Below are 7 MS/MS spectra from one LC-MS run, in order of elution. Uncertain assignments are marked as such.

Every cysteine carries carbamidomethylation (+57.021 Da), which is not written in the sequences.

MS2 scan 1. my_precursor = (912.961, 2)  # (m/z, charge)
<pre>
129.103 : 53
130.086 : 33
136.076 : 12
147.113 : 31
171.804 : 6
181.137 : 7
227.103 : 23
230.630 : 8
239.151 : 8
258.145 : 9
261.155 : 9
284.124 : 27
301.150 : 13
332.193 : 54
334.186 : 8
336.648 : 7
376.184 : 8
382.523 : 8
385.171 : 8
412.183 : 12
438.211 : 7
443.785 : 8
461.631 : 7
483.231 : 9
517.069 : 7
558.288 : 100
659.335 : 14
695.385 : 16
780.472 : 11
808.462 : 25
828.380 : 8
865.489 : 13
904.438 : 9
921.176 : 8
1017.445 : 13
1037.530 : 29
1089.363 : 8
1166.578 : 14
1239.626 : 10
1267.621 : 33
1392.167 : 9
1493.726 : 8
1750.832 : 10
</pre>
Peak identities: 147.11 [y1], 332.19 [y3], 558.29 [y5], 659.34 [y6], 1017.45 [y10], 483.23 [b4], 695.39 [b6], 808.46 [b7], 865.49 [b8], 1037.53 [b10], 1166.58 [b11], 1267.62 [b12], 1493.73 [b14], 129.10 [y1-H2O], 130.09 [y1-NH3], 258.15 [y2-NH3], 780.47 [a7], 1239.63 [a12], 904.44 [parent-NH3^2], 227.10 [internal-PE], 284.12 [internal-PEG], 385.17 [internal-TPEG], 412.18 [internal-PEGQ]
Top candidate: NPDRVLIGGDETPEGQK [0.99]
Monoisotopic mass: 1823.9014 Da | Cleavages seen: 9 of 16 | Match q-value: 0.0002

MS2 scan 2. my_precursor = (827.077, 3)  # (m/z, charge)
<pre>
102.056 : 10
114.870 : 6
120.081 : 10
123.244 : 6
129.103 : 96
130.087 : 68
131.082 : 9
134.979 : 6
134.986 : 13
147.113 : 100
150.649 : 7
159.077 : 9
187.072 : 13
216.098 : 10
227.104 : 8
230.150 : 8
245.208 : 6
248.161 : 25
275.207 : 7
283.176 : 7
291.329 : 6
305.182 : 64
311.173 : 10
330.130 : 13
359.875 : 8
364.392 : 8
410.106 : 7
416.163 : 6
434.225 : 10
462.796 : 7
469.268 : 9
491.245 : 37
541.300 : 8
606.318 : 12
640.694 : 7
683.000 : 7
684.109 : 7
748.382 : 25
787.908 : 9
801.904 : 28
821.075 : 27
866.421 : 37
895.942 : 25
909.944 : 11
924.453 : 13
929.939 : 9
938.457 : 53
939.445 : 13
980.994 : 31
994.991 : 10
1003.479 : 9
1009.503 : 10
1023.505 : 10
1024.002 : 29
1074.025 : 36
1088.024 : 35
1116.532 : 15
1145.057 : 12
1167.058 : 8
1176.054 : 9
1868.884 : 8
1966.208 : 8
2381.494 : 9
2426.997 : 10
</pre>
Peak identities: 147.11 [y1], 248.16 [y2], 305.18 [y3], 434.23 [y4], 491.25 [y5], 748.38 [y8], 216.10 [b3], 801.90 [b15^2], 866.42 [b16^2], 909.94 [b17^2], 938.46 [b18^2], 994.99 [b19^2], 1023.51 [b20^2], 1088.02 [b21^2], 1116.53 [b22^2], 1167.06 [b23^2], 129.10 [y1-H2O], 130.09 [y1-NH3], 230.15 [y2-H2O], 1003.48 [y19-NH3^2], 311.17 [b4-H2O], 929.94 [b18-NH3^2], 821.08 [parent-H2O^3], 131.08 [internal-GT-CO], 159.08 [internal-GT], 187.07 [internal-GE], 227.10 [internal-PE], 102.06 [E immonium], 120.08 [F immonium]
Top candidate: GGTLQRSTSFRQGPEESGLGEGTK [0.90]
Monoisotopic mass: 2478.2099 Da | Cleavages seen: 10 of 23 | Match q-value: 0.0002

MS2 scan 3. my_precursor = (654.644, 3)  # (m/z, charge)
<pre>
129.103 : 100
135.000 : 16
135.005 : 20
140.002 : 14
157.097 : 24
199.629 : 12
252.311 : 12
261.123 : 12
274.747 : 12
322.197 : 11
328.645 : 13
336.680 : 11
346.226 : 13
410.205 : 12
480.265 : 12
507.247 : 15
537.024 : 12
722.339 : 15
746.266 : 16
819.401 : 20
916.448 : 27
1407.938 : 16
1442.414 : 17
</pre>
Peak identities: 722.34 [y6], 819.40 [y7], 410.21 [y7^2], 916.45 [y8], 157.10 [b2], 129.10 [a2], 261.12 [internal-PY]
Top candidate: GVSTVFHCASPPPYSNNK [0.60]; else another sequence or form [0.40]

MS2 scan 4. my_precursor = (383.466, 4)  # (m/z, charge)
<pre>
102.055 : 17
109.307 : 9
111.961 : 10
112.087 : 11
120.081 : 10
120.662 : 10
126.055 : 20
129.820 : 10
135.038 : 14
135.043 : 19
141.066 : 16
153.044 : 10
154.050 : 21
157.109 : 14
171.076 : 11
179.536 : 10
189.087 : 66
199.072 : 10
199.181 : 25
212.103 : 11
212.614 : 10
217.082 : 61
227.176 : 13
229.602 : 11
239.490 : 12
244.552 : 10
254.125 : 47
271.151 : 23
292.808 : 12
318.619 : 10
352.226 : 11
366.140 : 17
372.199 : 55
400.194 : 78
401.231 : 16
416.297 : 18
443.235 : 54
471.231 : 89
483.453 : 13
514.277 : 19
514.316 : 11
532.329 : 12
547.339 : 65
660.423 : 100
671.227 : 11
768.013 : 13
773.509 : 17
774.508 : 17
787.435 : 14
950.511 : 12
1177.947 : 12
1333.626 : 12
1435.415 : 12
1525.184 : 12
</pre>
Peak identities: 416.30 [y3], 547.34 [y4], 660.42 [y5], 773.51 [y6], 271.15 [b2], 400.19 [b3], 471.23 [b4], 254.13 [b2-NH3], 372.20 [a3], 443.24 [a4], 189.09 [internal-SE-CO], 199.07 [internal-SE-H2O], 199.18 [internal-LL-CO], 217.08 [internal-SE], 227.18 [internal-LL], 401.23 [internal-LMR], 514.32 [internal-LLMR], 102.06 [E immonium], 112.09 [R-NH3 immonium]
Top candidate: NREAASELLMRLK [0.99]
Monoisotopic mass: 1529.8348 Da | Cleavages seen: 7 of 12 | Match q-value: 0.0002

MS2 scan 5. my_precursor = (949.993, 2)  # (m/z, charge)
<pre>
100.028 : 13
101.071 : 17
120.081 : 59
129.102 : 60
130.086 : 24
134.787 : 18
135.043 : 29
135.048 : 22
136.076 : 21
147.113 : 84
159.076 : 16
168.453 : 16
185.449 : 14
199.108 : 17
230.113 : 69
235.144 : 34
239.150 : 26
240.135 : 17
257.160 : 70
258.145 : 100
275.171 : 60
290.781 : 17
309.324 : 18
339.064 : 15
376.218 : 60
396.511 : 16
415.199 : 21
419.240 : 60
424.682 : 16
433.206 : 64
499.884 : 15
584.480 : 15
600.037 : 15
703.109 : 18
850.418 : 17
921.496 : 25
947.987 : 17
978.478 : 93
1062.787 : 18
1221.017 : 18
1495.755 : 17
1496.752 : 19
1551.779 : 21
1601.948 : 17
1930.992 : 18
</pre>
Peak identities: 147.11 [y1], 275.17 [y2], 376.22 [y3], 921.50 [y8], 419.24 [b3], 850.42 [b8], 978.48 [b9], 129.10 [y1-H2O], 130.09 [y1-NH3], 257.16 [y2-H2O], 258.15 [y2-NH3], 235.14 [a2], 199.11 [internal-PT], 230.11 [internal-TQ], 433.21 [internal-PTFS], 101.07 [Q immonium], 120.08 [F immonium], 136.08 [Y immonium]
Top candidate: YVRPGGGYQPTFSLTQK [0.90]
Monoisotopic mass: 1897.9686 Da | Cleavages seen: 6 of 16 | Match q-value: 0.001

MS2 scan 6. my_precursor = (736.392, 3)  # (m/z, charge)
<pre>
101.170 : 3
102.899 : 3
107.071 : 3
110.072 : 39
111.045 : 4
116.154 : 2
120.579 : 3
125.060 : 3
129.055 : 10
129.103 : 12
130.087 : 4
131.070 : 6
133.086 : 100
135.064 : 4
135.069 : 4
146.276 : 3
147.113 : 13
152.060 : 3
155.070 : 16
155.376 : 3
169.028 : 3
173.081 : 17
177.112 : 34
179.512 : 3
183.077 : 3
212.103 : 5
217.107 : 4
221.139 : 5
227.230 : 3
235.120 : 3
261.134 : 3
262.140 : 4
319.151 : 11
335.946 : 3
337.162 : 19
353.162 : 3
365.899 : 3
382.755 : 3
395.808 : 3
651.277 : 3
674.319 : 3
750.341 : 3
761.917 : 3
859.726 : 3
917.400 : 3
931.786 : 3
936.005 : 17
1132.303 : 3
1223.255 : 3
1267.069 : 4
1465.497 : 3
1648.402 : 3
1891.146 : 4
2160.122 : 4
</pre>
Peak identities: 147.11 [y1], 262.14 [y2], 651.28 [y6], 750.34 [y7], 936.01 [y17^2], 337.16 [b3], 129.10 [y1-H2O], 130.09 [y1-NH3], 183.08 [b2-NH3], 319.15 [b3-H2O], 110.07 [H immonium]
Top candidate: AQHPNIVTVREIVVGSNMDK [0.90]
Monoisotopic mass: 2206.1528 Da | Cleavages seen: 5 of 19 | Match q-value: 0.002

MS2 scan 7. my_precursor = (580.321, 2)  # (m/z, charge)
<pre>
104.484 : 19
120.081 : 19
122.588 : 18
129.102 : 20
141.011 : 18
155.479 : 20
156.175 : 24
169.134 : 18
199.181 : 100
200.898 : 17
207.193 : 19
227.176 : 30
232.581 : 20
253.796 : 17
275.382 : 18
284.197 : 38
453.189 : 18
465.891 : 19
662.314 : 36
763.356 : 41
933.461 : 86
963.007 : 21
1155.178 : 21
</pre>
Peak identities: 662.31 [y5], 763.36 [y6], 933.46 [y8], 227.18 [b2], 284.20 [b3], 199.18 [a2]
Top candidate: LLGITPVCRM [0.90]
Monoisotopic mass: 1158.6253 Da | Cleavages seen: 4 of 9 | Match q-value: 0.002

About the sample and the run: Species of origin: Mus musculus. The sample: fraction: SAX fraction pH 11. The proteins had been digested by trypsin. Fragmented by HCD.